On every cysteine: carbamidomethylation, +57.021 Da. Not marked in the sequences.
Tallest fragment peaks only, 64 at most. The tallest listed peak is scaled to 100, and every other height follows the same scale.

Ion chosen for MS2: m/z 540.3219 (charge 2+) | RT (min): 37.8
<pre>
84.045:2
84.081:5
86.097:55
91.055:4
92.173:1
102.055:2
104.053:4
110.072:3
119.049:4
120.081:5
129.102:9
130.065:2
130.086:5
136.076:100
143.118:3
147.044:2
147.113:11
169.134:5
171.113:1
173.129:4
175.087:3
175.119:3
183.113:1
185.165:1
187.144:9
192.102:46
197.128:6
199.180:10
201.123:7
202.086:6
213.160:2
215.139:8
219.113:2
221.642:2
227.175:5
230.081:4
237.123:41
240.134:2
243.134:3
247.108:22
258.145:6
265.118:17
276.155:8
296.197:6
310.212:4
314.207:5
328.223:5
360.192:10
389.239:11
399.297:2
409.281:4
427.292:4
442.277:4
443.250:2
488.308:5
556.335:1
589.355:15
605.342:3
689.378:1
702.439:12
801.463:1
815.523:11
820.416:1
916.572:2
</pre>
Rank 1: YTLITVLEK
P(correct): 99%
Alternative assignments: none close
Modified residues: none; Mass error: +1.7 ppm; Matched intensity: 78%; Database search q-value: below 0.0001; From protein: Valine--tRNA ligase (valS, B6EMT0); Position in protein: 738-746; Species: Aliivibrio salmonicida; Measured neutral mass: 1078.629 Da
Peak labels: E-H2O immonium (84.045) | K-NH3 immonium (84.081) | L/I immonium (86.097) | E immonium (102.055) | y1-H2O (129.102) | y1-NH3 (130.086) | Y immonium (136.076) | y1 (147.113) | int TV-CO (173.129) | int TV-H2O (183.113) | int VL-CO (185.165) | int TL-CO (187.144) | int TL-H2O (197.128) | int LI-CO (199.180) | int TV (201.123) | int VL (213.160) | int TL (215.139) | int LI (227.175) | a2 (237.123) | int LE (243.134) | b2-H2O (247.108) | y2-H2O (258.145) | b2 (265.118) | y2 (276.155) | int ITV-H2O (296.197) | int TLI-H2O (310.212) | int ITV (314.207) | int TLI (328.223) | b3-H2O (360.192) | y3 (389.239) | int LITV (427.292) | int TVLE (443.250) | y4 (488.308) | y5 (589.355) | y6 (702.439) | y7 (815.523) | y8 (916.572)

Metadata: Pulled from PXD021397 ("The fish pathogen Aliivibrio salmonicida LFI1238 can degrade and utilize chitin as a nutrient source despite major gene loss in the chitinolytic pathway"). The sample is from Aliivibrio salmonicida LFI1238. Sample conditions: strain: LFI1238; medium: minimal medium with 1% beta-chitin as sole carbon source; time: mid-exponential phase. The protease used was trypsin. Instrument: Q Exactive (fragmentation by HCD).